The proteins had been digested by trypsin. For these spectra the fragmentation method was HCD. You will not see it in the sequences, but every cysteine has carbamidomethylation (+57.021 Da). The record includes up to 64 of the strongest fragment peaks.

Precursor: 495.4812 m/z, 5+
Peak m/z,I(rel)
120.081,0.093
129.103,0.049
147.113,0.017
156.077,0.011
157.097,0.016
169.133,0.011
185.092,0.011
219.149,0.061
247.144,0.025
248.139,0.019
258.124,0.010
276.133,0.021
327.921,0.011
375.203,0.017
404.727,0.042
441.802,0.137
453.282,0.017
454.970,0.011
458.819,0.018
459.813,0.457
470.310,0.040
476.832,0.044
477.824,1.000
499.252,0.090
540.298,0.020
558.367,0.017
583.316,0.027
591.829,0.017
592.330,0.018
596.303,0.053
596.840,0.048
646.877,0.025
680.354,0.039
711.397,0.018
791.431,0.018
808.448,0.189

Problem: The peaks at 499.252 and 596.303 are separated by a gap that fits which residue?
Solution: Observed difference: 97.051. Matching residue: proline (P). Residue mass: 97.053.

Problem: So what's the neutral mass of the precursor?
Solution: 2472.370 Da, calculated as (m/z − 1.00728) × 5.

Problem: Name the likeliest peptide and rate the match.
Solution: {"SPKGEPVLRDIVQFVPFRNFK": 0.99}

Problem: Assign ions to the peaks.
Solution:
b8 808.448
immonium F 120.081
b5 499.252
b6 596.303
y1-H2O 129.103
b11 2+ 596.840
b8 2+ 404.727
y9-NH3 2+ 583.316
b10 2+ 540.298
b8-NH3 791.431
y9 2+ isotope 592.330
y5 711.397
internal VQF 375.203
y1 147.113
y9 2+ 591.829
b3 2+ 157.097
b2 185.092

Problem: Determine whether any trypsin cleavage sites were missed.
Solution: 3, on the C-terminal side of K3, R9 and R18.